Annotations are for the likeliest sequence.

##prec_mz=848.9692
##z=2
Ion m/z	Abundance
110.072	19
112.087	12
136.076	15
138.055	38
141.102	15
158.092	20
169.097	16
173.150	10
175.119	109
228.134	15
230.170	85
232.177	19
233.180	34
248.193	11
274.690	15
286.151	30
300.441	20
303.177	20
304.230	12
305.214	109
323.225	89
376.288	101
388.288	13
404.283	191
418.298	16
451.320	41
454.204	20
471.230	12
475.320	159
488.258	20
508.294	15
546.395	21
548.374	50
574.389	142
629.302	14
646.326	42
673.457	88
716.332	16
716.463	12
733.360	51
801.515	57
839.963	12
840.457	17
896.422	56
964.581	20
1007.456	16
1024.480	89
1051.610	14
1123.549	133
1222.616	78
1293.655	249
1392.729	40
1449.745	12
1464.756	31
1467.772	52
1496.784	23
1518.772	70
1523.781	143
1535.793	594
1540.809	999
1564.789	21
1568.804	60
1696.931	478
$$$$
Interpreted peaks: 175.119 [y1], 303.177 [y2], 488.258 [y4], 646.326 [y6], 733.360 [y7], 896.422 [y8], 1024.480 [y9], 1123.549 [y10], 1222.616 [y11], 1293.655 [y12], 404.283 [b1], 475.320 [b2], 574.389 [b3], 673.457 [b4], 801.515 [b5], 964.581 [b6], 1051.610 [b7], 158.092 [y1-NH3], 286.151 [y2-NH3], 471.230 [y4-NH3], 629.302 [y6-NH3], 716.332 [y7-NH3], 1007.456 [y9-NH3], 376.288 [a1], 546.395 [a3], 839.963 [p-H2O++], 840.457 [p-NH3++], 1696.931 [p], 112.087 [imm(R-NH3)], 136.076 [imm(Y)], 305.214 [whole tag]
Rank 1: (tmtpro)-VAVVQYSGTGQQR (0.99)
Chemical formula: C67[13C]7H122N20[15N]2O23; Calculated monoisotopic mass: 1695.9229 Da; Taxon: Homo sapiens; Observed mass: 1695.924 Da; Residues the ladder does not order: G8-T9, G10-Q11

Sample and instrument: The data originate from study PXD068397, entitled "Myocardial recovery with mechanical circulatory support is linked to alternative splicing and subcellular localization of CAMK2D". Organism: Homo sapiens. Enzyme used for proteolysis: trypsin. The measurements were made on Q Exactive HF-X. Multiply charged fragments may be listed at their singly charged m/z, since the data were charge-deconvoluted.